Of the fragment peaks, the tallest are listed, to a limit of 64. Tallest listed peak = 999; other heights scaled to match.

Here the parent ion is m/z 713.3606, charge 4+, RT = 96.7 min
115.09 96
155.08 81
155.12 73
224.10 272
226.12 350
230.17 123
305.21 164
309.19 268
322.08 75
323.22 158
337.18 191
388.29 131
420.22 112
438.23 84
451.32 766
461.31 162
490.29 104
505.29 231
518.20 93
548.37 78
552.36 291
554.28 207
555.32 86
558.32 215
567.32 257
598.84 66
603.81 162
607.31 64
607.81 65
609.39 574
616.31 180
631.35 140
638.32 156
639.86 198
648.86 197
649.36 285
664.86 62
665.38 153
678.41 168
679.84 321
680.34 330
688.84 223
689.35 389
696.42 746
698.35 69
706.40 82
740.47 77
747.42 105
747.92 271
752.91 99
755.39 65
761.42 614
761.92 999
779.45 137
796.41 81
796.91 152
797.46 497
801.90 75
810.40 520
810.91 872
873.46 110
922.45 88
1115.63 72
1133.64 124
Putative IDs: {"[TMTpro]-RPLS[Phospho]GPDVSTPQPGS[Phospho]LTSGTK[TMTpro]": 0.90}
Chemical formula: C104[13C]14H200N28[15N]4O44P2 | Theoretical neutral mass: 2849.4223 Da | Precursor mass error: -3.1 ppm | Intensity explained: 69% | Bond coverage: 10 of 20 | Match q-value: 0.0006
Assigned peaks:
155.08 GP internal
226.12 PQ internal
305.21 cleaved tag
322.08 S[Phospho]GP internal
451.32 y(1)+
461.31 b(1)+
490.29 y(7)-H3PO4++
505.29 b(7)-H3PO4++
552.36 y(2)+
554.28 b(7)++
567.32 y(9)-H3PO4++
603.81 b(8)++
607.31 y(9)-H2O++
607.81 y(9)-H2O++ isotope
609.39 y(3)+
616.31 y(9)++
631.35 y(10)-H3PO4++
638.32 b(9)-H2O++
648.86 b(10)-H3PO4++
649.36 b(10)-H3PO4++ isotope
678.41 y(4)-H2O+
680.34 y(10)++
688.84 b(10)-H2O++
696.42 y(4)+
740.47 b(4)-H3PO4+
761.42 b(12)-H3PO4++
761.92 b(12)-H3PO4++ isotope
779.45 y(5)-H2O+
797.46 y(5)+
810.40 b(12)++
810.91 b(12)++ isotope
1133.64 y(9)-H3PO4+

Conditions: Experimental condition: fraction: 6. Cleavage enzyme: trypsin. How were the ions fragmented? By HCD.